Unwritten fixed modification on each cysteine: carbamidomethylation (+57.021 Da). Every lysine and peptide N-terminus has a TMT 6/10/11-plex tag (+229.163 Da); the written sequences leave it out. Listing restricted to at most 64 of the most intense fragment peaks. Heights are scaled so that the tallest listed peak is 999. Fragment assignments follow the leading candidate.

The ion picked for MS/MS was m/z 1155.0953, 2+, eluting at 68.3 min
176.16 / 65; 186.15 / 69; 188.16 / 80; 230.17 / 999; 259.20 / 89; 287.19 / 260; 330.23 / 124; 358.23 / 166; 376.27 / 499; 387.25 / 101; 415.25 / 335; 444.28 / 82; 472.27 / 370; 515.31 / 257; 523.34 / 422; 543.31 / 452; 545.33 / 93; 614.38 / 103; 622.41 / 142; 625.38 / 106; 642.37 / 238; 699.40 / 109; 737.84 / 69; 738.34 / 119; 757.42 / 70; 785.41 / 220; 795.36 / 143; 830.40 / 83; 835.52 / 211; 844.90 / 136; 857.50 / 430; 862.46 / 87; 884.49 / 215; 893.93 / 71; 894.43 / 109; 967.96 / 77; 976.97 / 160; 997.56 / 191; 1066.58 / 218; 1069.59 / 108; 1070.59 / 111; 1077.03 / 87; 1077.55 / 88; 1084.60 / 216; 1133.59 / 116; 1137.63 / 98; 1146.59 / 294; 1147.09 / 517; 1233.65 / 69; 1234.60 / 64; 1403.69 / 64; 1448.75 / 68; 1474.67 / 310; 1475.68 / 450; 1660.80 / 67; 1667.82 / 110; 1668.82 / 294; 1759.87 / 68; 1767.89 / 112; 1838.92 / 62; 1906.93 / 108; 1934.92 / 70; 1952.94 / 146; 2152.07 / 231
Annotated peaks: [(376.27, "y1"), (523.34, "y2"), (622.41, "y3"), (835.52, "y5"), (1069.59, "y7"), (1667.82, "y12"), (287.19, "b1"), (358.23, "b2"), (472.27, "b3"), (543.31, "b4"), (642.37, "b5"), (699.40, "b6"), (862.46, "b7"), (1077.55, "b9"), (1474.67, "b12"), (1934.92, "y15-NH3"), (259.20, "a1"), (330.23, "a2"), (444.28, "a3"), (515.31, "a4"), (614.38, "a5"), (1146.59, "prec-NH3++"), (230.17, "tag ion"), (1070.59, "y7 13C"), (1147.09, "prec-NH3++ 13C"), (1475.68, "b12 13C")]
Leading candidate: GANAVGYTNYPDNVVFK, carrying a sodium ion in place of a proton (+21.982 Da) at an undetermined site - highly likely, 90%
Neutral mass: 2308.176 Da

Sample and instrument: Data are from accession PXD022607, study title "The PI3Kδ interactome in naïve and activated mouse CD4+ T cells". Derived from Mus musculus. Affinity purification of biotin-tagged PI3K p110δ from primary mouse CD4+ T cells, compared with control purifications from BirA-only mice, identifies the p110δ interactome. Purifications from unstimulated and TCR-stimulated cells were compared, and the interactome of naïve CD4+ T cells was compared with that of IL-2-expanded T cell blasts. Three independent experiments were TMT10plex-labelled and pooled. Sample conditions: material: CD4+ T cell blasts; extract: streptavidin affinity purification; mixed: p110δ-AviTag vs control pull-down, unstimulated vs TCR-stimulated. Digested with trypsin. MS2 spectra: HCD, acquired on Q Exactive Plus.